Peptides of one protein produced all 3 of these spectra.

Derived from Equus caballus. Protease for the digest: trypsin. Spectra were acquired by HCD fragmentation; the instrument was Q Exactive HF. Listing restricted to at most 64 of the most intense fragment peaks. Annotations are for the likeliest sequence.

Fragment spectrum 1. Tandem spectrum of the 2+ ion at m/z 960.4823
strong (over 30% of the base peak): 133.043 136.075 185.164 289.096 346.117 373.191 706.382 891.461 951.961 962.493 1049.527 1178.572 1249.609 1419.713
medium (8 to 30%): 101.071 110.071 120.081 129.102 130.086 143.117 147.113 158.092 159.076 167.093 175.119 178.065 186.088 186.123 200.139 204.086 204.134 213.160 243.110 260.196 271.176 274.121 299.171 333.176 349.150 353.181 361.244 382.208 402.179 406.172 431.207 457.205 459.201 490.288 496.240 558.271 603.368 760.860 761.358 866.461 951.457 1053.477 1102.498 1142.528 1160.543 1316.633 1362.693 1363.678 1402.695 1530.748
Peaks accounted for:
ion	m/z
y11	1249.609
internal-C[Carbamidomethyl]Q	289.096
y13	1419.713
immonium C(cam)	133.043
y10	1178.572
y9	1049.527
internal-C[Carbamidomethyl]QG	346.117
y8	962.493
precursor-NH3^2+	951.961
y7	891.461
b3	373.191
a2	185.164
y1-H2O	129.102
y1	147.113
b2	213.160
y3	361.244
y4	490.288
internal-LC[Carbamidomethyl]QG	459.201
y12	1362.693
internal-QG	186.088
internal-QGL	299.171
internal-QG-CO	158.092
immonium Q	101.071
b5	558.271
y5	603.368
internal-LC[Carbamidomethyl]	274.121
y14-NH3	1530.748
y2	260.196
y1-NH3	130.086
internal-LC[Carbamidomethyl]Q	402.179
internal-SA	159.076
y13-NH3	1402.695
Sequences that fit:
  VLC[Carbamidomethyl]QGLAESAC[Carbamidomethyl]QLETLK | 0.99

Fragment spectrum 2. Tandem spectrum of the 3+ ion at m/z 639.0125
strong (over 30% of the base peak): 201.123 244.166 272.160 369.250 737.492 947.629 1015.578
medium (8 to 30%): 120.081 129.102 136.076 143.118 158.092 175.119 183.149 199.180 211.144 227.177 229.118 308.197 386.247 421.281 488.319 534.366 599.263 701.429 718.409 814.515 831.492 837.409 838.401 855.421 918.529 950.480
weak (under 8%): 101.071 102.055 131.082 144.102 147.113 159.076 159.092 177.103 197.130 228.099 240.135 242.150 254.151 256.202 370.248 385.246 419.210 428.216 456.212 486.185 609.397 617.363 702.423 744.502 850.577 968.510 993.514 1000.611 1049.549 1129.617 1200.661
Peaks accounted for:
ion	m/z
a2	201.123
internal-SAL	272.160
y9	1015.578
y6	718.409
y1	175.119
b2	229.118
y7	831.492
y4	488.319
y1-NH3	158.092
y8	918.529
y5	617.363
immonium E	102.055
immonium Q	101.071
y10	1129.617
b5-H2O	456.212
y11	1200.661
internal-SAL-H2O	254.151
Sequences that fit:
  DISSALQANPSLTELSLR | 0.99

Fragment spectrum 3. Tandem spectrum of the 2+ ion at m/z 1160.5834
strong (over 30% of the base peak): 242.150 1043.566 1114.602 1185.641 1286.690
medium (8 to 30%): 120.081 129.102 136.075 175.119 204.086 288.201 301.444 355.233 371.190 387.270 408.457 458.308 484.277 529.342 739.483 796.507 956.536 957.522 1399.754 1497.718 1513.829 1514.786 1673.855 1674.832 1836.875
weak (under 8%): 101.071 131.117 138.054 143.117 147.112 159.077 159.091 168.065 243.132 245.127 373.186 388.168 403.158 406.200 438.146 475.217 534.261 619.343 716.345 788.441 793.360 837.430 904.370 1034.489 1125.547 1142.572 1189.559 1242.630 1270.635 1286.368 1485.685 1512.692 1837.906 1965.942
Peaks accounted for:
ion	m/z
y13	1286.690
y11	1114.602
y12	1185.641
b2	242.150
y10	1043.566
y1	175.119
y16	1673.855
y9	956.536
y8	796.507
y15	1513.829
y4	458.308
y14	1399.754
b3	355.233
y2	288.201
internal-QLE	371.190
y3	387.270
y5	529.342
immonium Y	136.075
b4	484.277
y7	739.483
b10-NH3	1189.559
internal-LEY	406.200
b8	1034.489
internal-YC[Carbamidomethyl]N	438.146
immonium Q	101.071
internal-LE	243.132
y18	1965.942
internal-AS	159.077
y16^2+	837.430
internal-C[Carbamidomethyl]NL	388.168
Sequences that fit:
  LQLEYC[Carbamidomethyl]NLTAASC[Carbamidomethyl]GPLAAVLR | 0.90

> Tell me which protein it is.
Ribonuclease inhibitor (RNH1, A0A3Q2GW51).

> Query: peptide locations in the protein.
DISSALQANPSLTELSLR (269-286), LQLEYCNLTAASCGPLAAVLR (369-389), VLCQGLAESACQLETLK (411-427).

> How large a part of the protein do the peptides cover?
covered=56; length=683 residues; coverage=8%